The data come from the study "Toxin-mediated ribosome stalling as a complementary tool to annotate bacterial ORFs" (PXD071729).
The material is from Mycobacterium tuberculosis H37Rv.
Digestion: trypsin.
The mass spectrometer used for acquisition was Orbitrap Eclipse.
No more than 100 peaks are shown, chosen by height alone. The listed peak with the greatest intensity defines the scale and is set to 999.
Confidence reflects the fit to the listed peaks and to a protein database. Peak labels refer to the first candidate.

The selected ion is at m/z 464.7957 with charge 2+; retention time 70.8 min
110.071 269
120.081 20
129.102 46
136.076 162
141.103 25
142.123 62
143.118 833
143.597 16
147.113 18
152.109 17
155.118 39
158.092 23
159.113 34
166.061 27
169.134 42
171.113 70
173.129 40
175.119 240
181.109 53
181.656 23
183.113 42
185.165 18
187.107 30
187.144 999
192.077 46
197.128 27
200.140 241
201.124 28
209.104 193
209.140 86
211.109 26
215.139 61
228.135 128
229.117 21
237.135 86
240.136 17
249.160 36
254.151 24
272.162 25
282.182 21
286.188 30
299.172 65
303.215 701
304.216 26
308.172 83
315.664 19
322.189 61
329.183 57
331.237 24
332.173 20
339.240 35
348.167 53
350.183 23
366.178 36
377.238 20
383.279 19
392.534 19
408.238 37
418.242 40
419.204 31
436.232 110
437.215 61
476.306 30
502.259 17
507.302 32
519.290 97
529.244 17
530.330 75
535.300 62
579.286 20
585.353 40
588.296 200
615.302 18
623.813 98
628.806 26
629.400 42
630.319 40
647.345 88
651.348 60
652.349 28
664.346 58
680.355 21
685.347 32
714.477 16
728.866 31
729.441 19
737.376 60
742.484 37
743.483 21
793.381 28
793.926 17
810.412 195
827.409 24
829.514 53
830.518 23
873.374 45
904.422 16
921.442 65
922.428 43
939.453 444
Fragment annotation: y(1) (147.113), y(3) (331.237), y(5) (530.330), y(6) (629.400), y(7) (742.484), y(8) (829.514), b(2) (187.107), y(1)-H2O (129.102), y(2)-H2O (200.140), y(2)-NH3 (201.124), b(3)-H2O (282.182), a(2) (159.113), y(7) M+1 (743.483), y(8) M+1 (830.518)
Best match: VSLVAQLAK
Confidence: high
Mods: none | Chemical formula: C42H77N11O12 | Calculated mass: 927.5753 Da | Precursor mass error: +1.6 ppm | Explained intensity: 9% | Cleavages seen: 6 of 8 | Protein match: AAA+ ATPase domain-containing protein (Rv1204c, O05305) | Location: 313-321 | Organism: Mycobacterium tuberculosis | Neutral mass: 927.577 Da
Another precursor seems to contribute: GITINIAHVEYQTDKR/4 at m/z 465.25, with b(2) (171.113), y(1) (175.119), b(3) (272.162), y(2) (303.215), y(3) (418.242), y(4) (519.290), y(5) (647.345), y(6) (810.412), y(7) (939.453)